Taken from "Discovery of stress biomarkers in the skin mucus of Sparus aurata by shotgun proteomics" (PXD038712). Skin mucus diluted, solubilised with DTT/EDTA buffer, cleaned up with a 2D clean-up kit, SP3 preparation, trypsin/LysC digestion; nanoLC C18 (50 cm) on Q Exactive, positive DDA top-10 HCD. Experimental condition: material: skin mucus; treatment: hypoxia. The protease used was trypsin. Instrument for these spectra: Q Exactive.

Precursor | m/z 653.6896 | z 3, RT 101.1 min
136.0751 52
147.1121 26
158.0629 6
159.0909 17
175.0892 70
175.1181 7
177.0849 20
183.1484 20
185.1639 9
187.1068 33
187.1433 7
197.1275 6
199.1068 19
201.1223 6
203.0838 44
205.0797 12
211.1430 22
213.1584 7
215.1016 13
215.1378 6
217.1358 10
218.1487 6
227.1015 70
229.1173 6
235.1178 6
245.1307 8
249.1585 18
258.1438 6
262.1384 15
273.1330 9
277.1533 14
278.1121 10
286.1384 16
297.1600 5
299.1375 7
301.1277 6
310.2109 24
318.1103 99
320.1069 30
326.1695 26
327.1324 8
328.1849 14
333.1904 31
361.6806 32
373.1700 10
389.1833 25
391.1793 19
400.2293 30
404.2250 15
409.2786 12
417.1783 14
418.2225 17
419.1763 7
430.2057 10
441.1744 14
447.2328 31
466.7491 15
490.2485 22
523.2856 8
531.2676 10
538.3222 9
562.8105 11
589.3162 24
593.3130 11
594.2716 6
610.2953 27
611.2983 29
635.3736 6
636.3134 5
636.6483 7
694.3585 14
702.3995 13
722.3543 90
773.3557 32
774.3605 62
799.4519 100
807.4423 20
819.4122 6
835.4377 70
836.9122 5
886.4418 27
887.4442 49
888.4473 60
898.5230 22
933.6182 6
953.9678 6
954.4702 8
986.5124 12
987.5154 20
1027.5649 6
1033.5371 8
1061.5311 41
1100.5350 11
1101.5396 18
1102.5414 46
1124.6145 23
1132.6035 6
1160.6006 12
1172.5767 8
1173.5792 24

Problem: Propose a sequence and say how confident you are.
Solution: GHRIEEIPEVPLVVEDK (high)

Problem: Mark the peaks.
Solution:
147.11	y(1)
262.14	y(2)
297.16	b(5)^2
310.21	int. VPL
326.17	int. PEV
328.18	int. VVE
361.68	b(6)^2
373.17	y(3)-H2O
391.18	y(3)
400.23	y(7)^2
409.28	int. VPLV
418.22	b(7)^2
466.75	b(8)^2
490.25	y(4)
531.27	b(9)^2
538.32	int. PLVVE
562.81	y(10)^2
589.32	y(5)
593.31	b(5)
635.37	int. PEVPLV
694.36	a(6)
702.40	y(6)
722.35	b(6)
799.45	y(7)
807.44	a(7)
835.44	b(7)
898.52	y(8)
1027.56	y(9)
1033.54	a(9)
1061.53	b(9)
1124.61	y(10)
1132.60	a(10)
1160.60	b(10)

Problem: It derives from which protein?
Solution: Ribosomal protein L4 (RPL4, A0A671VF19), residues 141 to 157.

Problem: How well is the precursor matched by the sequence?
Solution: From the calculated m/z, 653.6897, an error of -0.2 ppm follows.